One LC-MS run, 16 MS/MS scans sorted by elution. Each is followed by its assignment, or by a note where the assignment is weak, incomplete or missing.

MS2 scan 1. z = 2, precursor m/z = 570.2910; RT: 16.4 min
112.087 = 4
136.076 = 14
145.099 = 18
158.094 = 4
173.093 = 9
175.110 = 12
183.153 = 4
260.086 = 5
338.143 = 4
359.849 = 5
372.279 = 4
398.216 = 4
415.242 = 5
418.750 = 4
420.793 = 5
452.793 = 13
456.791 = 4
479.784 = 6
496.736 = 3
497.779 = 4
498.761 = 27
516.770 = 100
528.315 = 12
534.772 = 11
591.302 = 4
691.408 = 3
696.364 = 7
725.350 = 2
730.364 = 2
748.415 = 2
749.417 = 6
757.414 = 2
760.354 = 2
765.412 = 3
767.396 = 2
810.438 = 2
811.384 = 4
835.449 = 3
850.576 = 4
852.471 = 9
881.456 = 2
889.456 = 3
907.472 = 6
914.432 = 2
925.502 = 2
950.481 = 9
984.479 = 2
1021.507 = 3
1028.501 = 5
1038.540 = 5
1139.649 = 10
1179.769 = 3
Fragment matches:
ion	m/z
y7	852.471
y9 +AD	1038.540
b2 +TA	173.093
y1-NH3	158.094
y3-NH3	415.242
y6-NH3	748.415
y7-NH3	835.449
y8-NH3	950.481
y9-NH3	1021.507
a2	145.099
internal-DSG	260.086
immonium R-NH3	112.087
immonium Y	136.076
Best hit: TADSGYLTRR [0.70]

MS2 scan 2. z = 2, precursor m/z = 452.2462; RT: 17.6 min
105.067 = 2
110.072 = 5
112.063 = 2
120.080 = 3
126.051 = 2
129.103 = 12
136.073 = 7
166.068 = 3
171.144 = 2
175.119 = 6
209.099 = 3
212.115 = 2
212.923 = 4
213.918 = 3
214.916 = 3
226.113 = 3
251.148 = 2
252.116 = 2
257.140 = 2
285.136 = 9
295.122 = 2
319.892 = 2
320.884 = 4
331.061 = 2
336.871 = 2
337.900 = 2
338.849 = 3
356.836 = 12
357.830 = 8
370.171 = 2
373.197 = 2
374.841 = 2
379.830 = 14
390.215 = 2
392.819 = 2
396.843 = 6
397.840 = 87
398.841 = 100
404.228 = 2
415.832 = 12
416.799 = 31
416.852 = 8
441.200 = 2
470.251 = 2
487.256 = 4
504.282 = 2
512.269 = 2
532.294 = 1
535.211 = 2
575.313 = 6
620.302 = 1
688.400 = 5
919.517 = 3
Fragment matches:
ion	m/z
y1 +R	175.119
y4 +VTE	504.282
y5 +A	575.313
y6 +L	688.400
y4-NH3	487.256
Best hit: SQLAVTER [0.65]

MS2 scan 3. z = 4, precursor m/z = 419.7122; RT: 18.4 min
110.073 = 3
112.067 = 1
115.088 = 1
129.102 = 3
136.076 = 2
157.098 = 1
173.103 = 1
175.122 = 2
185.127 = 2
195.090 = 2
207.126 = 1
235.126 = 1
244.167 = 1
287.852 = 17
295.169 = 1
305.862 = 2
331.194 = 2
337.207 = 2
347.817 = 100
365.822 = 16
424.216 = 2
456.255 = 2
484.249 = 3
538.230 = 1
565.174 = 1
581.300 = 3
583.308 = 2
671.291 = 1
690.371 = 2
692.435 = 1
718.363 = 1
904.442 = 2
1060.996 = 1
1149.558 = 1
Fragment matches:
ion	m/z
y11	1149.558
b4++	207.126
y1-H2O	129.102
Best hit: KQGVNSQMISAQDAAK [0.45]

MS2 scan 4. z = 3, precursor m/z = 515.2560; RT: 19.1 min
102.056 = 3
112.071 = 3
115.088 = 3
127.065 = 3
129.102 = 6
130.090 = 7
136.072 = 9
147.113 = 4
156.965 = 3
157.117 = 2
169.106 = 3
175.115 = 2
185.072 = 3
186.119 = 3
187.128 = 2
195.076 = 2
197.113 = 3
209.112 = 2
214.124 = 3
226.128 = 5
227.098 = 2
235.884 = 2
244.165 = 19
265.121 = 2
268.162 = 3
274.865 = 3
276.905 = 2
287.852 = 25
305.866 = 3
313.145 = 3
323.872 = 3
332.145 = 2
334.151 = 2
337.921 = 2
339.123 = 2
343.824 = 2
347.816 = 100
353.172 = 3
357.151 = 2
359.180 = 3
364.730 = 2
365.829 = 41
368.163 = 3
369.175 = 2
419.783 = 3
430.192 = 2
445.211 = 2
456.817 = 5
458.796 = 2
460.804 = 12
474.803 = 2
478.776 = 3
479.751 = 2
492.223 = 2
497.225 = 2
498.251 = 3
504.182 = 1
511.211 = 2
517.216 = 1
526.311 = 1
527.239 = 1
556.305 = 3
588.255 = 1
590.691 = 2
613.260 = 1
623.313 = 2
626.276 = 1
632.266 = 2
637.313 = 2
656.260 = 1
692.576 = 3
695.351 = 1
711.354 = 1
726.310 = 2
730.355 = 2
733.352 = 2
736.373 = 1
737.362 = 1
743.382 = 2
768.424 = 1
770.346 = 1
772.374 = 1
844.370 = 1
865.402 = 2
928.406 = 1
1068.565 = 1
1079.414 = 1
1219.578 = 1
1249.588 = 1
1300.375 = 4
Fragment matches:
ion	m/z
y1 +K	147.113
y2 +P	244.165
b5	556.305
b7 +SE	772.374
y1-H2O	129.102
immonium E	102.056
Best hit: VNVKDSEGNEIDPK [0.60]

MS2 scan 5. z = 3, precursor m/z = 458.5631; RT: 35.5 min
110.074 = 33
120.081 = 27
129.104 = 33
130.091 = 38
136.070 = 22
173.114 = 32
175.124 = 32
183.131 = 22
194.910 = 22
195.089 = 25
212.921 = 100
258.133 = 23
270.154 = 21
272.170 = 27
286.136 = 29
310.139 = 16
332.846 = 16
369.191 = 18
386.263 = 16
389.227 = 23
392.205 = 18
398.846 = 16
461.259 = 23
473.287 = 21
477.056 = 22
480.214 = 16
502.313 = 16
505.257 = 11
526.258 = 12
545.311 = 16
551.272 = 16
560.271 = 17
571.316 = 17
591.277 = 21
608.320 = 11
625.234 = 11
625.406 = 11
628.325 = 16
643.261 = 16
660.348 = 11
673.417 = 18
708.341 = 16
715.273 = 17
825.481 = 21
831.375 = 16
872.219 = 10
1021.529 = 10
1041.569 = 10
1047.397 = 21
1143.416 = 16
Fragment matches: none
Best hit: unknown

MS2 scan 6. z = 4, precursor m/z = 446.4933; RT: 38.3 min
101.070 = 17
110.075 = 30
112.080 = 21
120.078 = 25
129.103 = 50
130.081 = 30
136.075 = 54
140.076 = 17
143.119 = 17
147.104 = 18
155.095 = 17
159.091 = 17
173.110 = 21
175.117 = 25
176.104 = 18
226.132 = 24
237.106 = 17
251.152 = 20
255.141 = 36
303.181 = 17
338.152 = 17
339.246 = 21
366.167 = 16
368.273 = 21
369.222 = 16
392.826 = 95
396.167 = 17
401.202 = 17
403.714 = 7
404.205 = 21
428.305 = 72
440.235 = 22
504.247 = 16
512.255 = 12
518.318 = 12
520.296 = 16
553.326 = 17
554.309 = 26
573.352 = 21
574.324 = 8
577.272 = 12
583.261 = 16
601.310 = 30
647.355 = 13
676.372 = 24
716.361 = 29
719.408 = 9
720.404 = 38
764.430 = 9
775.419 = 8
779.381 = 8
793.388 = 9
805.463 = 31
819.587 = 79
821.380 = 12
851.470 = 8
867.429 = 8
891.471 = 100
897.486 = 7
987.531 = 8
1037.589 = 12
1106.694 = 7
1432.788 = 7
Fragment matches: none
Best hit: none found

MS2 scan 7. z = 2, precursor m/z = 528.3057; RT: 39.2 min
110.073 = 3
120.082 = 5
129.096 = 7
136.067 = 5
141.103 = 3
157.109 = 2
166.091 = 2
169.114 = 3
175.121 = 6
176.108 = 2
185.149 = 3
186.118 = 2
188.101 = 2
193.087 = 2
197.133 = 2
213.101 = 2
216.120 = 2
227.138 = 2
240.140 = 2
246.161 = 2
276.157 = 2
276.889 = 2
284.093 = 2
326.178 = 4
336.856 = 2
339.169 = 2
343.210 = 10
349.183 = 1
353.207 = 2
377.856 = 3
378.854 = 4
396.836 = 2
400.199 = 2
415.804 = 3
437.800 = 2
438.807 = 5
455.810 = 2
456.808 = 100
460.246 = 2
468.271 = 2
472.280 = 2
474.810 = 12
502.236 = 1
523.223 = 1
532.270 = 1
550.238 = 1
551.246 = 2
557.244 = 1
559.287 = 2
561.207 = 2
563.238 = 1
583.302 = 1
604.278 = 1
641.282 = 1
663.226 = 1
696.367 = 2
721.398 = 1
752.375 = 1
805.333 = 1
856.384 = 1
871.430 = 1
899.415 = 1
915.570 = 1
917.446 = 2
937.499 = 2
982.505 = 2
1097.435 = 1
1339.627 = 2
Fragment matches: none
Best hit: no peptide assigned

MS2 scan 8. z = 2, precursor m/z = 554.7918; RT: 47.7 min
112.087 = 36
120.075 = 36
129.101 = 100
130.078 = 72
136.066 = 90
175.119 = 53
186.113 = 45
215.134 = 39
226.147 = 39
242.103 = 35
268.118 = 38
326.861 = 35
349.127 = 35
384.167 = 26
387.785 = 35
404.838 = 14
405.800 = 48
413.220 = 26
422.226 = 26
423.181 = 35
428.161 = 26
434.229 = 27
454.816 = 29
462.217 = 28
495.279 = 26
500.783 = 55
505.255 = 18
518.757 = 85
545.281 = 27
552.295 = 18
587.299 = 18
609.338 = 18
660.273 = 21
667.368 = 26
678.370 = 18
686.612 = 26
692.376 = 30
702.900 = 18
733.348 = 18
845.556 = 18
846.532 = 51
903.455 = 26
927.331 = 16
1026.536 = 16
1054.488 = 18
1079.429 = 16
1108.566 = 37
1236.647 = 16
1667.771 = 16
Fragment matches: none
Best hit: no confident match

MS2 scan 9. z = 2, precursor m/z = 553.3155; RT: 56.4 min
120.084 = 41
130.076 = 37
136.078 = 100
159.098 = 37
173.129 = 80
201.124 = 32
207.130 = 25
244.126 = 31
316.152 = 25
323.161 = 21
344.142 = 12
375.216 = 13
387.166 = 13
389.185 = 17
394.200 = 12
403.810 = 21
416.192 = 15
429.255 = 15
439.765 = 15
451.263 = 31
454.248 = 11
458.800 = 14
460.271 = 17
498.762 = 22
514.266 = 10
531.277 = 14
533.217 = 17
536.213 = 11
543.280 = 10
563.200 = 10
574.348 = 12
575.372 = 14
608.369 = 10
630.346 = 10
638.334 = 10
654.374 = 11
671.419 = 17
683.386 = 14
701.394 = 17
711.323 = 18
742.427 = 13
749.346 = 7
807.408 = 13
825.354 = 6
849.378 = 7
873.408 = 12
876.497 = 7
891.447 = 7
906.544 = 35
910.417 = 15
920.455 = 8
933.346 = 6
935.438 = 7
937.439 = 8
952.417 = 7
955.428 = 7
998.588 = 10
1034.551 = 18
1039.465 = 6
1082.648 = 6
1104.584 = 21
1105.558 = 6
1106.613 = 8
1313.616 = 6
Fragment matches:
ion	m/z
y5	574.348
y6 +P	671.419
b2 +SL	201.124
y2-NH3	244.126
y6-NH3	654.374
b5-H2O	514.266
a2	173.129
immonium Y	136.078
Best hit: SLYAPSLLNK [0.30]

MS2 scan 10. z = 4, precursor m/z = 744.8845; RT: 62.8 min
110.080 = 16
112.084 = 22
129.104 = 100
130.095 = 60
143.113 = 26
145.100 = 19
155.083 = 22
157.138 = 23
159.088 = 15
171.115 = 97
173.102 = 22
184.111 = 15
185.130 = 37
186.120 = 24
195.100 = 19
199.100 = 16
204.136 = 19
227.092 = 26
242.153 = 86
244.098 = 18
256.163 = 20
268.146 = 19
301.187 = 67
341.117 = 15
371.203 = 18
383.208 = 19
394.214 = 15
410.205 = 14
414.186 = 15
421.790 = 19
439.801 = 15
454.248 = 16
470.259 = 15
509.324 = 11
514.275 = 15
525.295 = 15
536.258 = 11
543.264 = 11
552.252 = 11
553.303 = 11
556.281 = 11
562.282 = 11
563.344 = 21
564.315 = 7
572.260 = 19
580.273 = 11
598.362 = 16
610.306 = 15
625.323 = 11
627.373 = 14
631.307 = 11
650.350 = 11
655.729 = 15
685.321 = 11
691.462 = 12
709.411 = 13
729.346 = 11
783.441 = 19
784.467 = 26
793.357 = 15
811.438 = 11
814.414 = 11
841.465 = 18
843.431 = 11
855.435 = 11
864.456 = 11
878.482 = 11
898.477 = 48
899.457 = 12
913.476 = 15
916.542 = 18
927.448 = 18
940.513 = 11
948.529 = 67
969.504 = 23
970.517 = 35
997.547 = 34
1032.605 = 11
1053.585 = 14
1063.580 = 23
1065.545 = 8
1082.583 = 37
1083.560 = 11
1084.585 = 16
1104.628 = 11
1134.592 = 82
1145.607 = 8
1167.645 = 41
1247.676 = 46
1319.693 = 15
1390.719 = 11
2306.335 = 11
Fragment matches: none
Best hit: no reliable match

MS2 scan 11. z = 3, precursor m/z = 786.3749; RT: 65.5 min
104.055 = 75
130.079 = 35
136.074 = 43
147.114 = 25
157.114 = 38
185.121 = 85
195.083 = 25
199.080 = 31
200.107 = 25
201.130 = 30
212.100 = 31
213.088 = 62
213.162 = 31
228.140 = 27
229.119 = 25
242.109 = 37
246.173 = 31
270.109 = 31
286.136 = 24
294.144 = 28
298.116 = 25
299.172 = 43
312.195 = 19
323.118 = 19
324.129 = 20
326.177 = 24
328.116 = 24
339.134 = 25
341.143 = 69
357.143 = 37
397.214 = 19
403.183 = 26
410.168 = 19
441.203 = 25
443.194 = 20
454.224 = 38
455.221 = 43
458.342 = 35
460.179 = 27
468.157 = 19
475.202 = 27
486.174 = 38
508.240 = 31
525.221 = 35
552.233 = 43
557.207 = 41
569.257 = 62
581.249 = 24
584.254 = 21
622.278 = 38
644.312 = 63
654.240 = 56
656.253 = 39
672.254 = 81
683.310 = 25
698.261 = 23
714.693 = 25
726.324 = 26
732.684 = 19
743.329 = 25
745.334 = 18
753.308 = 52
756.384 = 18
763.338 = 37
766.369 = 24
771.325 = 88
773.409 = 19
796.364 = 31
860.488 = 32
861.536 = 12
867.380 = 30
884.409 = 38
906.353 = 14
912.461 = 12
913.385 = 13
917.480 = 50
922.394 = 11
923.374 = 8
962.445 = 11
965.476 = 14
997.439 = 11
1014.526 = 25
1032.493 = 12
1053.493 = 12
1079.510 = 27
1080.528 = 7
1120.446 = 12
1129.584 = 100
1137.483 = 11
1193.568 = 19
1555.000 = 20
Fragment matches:
ion	m/z
y1 +K	147.114
y4 +VLV	458.342
y8	860.488
y9 +G	917.480
y11 +PD	1129.584
b3 +IAN	299.172
y10-H2O	1014.526
b5-NH3	508.240
b6-NH3	622.278
b10-H2O	1079.510
immonium M	104.055
Best hit: IANPENLDETMPDGSEGEVLVK [0.80]

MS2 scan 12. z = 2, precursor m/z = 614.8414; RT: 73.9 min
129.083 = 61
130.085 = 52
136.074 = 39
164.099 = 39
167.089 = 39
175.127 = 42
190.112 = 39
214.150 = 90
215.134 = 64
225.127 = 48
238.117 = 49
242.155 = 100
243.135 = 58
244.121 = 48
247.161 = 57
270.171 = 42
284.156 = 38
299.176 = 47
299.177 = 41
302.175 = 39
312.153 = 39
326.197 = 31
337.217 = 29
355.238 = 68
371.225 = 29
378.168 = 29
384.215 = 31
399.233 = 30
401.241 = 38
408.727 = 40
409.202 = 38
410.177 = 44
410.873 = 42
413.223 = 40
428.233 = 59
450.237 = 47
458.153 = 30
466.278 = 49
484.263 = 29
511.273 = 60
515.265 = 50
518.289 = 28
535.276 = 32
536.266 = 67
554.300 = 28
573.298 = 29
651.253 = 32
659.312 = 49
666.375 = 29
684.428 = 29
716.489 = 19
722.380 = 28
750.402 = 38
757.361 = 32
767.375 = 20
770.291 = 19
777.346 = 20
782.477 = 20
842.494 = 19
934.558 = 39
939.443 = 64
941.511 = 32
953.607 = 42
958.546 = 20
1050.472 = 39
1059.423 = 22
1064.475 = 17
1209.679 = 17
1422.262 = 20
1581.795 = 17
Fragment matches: none
Best hit: no confident match

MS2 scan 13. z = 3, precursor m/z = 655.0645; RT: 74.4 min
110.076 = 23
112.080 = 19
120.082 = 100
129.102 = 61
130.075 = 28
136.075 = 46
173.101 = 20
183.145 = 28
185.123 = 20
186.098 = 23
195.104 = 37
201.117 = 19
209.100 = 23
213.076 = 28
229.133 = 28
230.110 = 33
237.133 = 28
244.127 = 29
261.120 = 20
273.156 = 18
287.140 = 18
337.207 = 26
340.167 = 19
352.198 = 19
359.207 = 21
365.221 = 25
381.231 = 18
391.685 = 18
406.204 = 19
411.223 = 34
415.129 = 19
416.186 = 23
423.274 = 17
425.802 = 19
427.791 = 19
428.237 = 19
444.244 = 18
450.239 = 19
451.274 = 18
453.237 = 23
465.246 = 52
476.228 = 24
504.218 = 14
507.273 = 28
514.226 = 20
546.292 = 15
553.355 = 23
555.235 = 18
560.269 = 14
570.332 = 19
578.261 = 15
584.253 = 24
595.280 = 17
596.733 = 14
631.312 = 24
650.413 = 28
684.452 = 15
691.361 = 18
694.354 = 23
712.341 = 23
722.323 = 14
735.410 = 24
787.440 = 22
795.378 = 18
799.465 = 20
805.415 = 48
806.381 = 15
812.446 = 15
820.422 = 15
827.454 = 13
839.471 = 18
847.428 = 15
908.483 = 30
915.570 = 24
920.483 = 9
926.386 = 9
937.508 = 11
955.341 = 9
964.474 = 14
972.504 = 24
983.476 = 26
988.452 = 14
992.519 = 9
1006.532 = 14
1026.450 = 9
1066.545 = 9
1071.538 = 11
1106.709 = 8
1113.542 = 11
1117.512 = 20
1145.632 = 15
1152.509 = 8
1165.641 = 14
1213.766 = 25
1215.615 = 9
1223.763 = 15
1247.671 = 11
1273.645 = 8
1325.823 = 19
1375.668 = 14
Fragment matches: none
Best hit: unidentified

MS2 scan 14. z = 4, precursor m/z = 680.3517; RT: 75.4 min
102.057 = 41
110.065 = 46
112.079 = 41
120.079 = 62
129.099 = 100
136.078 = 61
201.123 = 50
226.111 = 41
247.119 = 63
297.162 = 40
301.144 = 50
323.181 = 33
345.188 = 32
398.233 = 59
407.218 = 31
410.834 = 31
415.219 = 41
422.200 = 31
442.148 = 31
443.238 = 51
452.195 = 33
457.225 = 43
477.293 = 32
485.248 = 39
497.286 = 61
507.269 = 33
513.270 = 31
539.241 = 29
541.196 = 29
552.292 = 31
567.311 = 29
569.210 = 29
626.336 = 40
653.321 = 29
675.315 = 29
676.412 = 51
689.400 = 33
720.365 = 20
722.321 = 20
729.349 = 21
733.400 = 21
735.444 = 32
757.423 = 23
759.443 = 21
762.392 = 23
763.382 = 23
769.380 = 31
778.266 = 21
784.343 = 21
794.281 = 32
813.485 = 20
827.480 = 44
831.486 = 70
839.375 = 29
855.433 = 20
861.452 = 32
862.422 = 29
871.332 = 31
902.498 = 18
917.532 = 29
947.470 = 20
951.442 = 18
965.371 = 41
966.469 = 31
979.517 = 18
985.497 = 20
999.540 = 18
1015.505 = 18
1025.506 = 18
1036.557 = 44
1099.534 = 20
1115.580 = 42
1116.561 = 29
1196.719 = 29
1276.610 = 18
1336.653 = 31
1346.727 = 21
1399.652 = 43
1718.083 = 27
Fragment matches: none
Best hit: unknown

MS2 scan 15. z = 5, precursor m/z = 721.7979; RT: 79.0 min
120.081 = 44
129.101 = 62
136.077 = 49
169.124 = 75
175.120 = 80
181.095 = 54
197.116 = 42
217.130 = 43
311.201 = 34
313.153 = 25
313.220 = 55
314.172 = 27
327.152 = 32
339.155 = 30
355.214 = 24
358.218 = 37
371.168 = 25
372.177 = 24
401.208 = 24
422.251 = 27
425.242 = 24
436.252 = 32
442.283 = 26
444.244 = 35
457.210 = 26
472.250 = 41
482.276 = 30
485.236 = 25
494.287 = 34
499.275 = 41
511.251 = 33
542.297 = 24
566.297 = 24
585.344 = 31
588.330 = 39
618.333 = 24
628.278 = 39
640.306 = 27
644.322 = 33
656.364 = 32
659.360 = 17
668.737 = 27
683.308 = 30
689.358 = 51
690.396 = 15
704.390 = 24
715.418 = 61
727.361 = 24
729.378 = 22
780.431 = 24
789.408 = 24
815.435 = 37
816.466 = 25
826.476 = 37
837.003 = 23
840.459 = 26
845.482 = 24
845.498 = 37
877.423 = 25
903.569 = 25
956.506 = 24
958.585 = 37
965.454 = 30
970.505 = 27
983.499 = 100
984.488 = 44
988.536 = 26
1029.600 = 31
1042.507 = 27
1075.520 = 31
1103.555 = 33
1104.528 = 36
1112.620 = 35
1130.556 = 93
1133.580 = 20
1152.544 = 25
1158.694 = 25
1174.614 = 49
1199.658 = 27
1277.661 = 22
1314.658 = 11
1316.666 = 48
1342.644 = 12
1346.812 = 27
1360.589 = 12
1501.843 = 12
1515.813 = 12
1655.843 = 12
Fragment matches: none
Best hit: not identified

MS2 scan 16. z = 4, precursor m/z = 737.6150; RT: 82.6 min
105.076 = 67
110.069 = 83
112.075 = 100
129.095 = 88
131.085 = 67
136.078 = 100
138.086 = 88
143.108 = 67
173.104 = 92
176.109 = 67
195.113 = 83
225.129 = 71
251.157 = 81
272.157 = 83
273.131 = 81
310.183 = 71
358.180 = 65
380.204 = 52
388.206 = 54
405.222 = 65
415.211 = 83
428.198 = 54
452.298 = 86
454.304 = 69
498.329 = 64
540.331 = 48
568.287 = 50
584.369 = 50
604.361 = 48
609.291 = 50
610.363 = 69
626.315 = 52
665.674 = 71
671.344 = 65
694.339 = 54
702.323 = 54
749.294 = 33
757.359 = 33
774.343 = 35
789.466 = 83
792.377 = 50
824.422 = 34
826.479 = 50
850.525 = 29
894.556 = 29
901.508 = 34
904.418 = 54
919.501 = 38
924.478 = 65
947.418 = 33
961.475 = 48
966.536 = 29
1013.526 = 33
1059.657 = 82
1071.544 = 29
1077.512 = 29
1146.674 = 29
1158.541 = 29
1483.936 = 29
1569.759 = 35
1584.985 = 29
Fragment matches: none
Best hit: unidentified

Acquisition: The sample is from Corynebacterium glutamicum ATCC 13032. Experimental condition: strain: ATCC 13032; genotype: wild type; material: cells; medium: glucose minimal medium; time: late exponential phase; treatment: regular iron; dose: 36 µM iron. The proteins were cleaved with trypsin. Acquired on TripleTOF 6600.